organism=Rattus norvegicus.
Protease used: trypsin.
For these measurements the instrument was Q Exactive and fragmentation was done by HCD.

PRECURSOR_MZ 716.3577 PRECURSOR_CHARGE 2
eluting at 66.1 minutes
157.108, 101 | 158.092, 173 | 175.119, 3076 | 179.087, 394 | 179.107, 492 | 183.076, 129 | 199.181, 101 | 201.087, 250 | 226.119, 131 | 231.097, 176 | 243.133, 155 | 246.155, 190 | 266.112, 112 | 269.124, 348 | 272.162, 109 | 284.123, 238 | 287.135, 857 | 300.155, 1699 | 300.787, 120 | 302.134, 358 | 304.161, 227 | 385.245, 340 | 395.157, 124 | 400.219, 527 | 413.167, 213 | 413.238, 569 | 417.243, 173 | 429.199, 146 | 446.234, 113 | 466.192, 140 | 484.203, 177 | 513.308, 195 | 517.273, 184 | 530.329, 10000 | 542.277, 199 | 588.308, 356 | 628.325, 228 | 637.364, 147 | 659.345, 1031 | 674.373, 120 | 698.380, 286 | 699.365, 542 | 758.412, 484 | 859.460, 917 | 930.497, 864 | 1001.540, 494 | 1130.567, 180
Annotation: 175.119 -> y_1, 246.155 -> y_2, 446.234 -> y_4, 517.273 -> y_5, 588.308 -> y_6, 659.345 -> y_7, 758.412 -> y_8, 859.460 -> y_9, 930.497 -> y_10, 1001.540 -> y_11, 1130.567 -> y_12, 201.087 -> b_2, 302.134 -> b_3, 157.108 -> y_1-18, 158.092 -> y_1-17, 183.076 -> b_2-18, 284.123 -> b_3-18, 413.167 -> b_4-18, 484.203 -> b_5-18, 272.162 -> int(ATV)
Sequence: EATEAATVAAAAEAR
ID confidence: 99%
Mods: none; Formula: C58H98N18O24; Monoisotopic mass: 1430.7001 Da; Precursor mass error: +0.5 ppm; Share of listed intensity explained: 34%; Bond coverage: 12 of 14; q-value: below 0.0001; From protein: Synaptic vesicle membrane protein VAT-1 homolog (Vat1, Q3MIE4); Protein positions: 6-20; Taxon: Rattus norvegicus; Order not fixed by the main ion series: E1-A2, A12-E13